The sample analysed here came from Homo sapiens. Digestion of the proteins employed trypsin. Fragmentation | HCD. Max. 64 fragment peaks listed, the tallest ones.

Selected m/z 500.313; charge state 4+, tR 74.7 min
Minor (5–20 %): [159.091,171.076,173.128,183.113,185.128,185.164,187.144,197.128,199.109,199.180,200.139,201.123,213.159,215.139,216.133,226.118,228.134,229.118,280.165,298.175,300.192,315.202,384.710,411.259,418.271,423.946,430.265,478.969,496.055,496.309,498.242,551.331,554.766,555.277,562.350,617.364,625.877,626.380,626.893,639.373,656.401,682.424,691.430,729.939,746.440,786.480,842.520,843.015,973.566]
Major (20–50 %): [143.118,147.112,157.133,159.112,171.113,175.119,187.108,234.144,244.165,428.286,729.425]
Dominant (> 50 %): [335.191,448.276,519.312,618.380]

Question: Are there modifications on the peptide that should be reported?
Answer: No modifications to list.

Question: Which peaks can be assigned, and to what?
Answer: 143.118 int(VA-CO); 147.112 y1; 157.133 int(AL-CO); 159.112 int(SV-CO); 171.113 int(VA); 185.128 int(AL); 185.164 int(VL-CO); 187.108 int(SV); 187.144 int(LT-CO); 197.128 int(LT-H2O); 199.109 b2-NH3; 200.139 int(NL-CO); 201.123 int(LD-CO); 213.159 int(VL); 215.139 int(LT); 216.133 b2; 228.134 int(NL); 229.118 int(LD); 234.144 y2; 298.175 b3-NH3; 300.192 int(SVL); 315.202 b3; 335.191 y3; 411.259 b4-NH3; 418.271 b11^3+; 428.286 b4; 430.265 y8^2+; 448.276 y4; 496.055 prec-NH3^4+; 496.309 prec-NH3^4+ isotope; 519.312 y5; 551.331 y10^2+; 618.380 y6; 639.373 b6-NH3; 656.401 b6; 746.440 y7; 842.520 y15^2+; 843.015 y15^2+ isotope; 973.566 y9

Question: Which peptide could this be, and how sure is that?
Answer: KSVLLDKIKNLQVALTSK (0.99)